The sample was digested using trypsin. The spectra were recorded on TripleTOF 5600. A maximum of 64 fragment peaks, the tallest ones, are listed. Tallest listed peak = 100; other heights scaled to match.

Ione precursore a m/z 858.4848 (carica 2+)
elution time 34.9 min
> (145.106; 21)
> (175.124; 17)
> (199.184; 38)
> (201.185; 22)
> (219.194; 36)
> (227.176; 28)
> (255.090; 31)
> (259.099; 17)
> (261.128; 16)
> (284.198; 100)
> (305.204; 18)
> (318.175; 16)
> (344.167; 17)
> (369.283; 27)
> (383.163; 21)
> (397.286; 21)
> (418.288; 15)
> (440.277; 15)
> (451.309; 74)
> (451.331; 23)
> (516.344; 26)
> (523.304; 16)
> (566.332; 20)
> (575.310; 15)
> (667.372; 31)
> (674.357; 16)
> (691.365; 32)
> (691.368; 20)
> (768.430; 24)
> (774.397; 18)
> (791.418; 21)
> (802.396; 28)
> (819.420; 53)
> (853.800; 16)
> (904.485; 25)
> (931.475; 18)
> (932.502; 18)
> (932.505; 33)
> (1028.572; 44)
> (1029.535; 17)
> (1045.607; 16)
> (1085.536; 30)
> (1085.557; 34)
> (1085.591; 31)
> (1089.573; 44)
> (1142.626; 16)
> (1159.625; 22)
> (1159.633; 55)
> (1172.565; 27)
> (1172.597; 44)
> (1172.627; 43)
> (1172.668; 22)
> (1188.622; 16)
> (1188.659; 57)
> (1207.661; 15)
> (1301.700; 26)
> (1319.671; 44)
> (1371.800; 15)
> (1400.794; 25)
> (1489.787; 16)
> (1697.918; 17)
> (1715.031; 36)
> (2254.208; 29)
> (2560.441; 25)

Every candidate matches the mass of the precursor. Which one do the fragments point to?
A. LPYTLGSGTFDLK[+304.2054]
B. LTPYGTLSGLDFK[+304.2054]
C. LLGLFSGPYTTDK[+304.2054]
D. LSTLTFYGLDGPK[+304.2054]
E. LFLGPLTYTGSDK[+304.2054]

C

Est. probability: 0.99
Fragment ions: 199.184 a2, 227.176 b2, 284.198 b3, 397.286 b4, 768.430 y4, 1028.572 y6, 1085.591 y7, 1172.597 y8, 1319.671 y9, 1489.787 y11